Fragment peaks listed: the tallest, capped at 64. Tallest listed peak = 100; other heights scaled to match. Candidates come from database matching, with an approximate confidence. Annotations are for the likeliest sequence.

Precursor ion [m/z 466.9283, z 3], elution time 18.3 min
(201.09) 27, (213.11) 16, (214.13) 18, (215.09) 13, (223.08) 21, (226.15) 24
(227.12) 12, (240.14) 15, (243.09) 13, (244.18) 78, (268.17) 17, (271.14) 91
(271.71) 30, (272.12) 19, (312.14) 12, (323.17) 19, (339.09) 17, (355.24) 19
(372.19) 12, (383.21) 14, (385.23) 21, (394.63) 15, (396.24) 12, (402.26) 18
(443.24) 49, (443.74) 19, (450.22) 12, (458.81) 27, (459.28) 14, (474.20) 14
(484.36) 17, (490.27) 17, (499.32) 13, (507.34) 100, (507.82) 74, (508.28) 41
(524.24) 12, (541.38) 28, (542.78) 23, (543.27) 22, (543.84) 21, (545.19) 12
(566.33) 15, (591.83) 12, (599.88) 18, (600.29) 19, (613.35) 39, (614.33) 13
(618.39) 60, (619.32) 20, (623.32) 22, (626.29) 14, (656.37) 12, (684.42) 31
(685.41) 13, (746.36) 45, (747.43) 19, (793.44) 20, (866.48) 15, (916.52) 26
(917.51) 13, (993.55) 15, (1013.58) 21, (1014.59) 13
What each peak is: 541.38: y4, 271.14: y4^2+, 656.37: y5 +D, 443.74: y7^2+ +ET, 507.82: y8^2+ +K, 543.27: y9^2+ +A, 599.88: y10^2+ +L, 201.09: b2 +AE, 385.23: b4 +LA, 372.19: b7^2+ +KET
Call: AELAKETDPLRR (0.99)
Error: +0.3 ppm
Bonds covered: 6 of 11
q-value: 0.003
Protein: DNA polymerase delta catalytic subunit (POLD1, P28340)
Observed mass: 1397.763 Da
Order not shown by the fragments: A1-E2, E6-T7, P9-R12

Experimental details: The sample analysed here came from Homo sapiens. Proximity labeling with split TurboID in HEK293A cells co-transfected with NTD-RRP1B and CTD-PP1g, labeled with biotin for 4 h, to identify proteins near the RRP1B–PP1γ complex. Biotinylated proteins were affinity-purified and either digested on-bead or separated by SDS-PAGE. The sample: strain: HEK293A; material: cells; genotype: co-transfected NTD-RRP1B and CTD-PP1g split TurboID; treatment: biotin labeling; time: 4 h biotin labeling; extract: streptavidin affinity purification, on-bead digestion. Protease for the digest: trypsin. Acquisition: HCD on LTQ Orbitrap. Fragment m/z values are accurate only to about 0.5.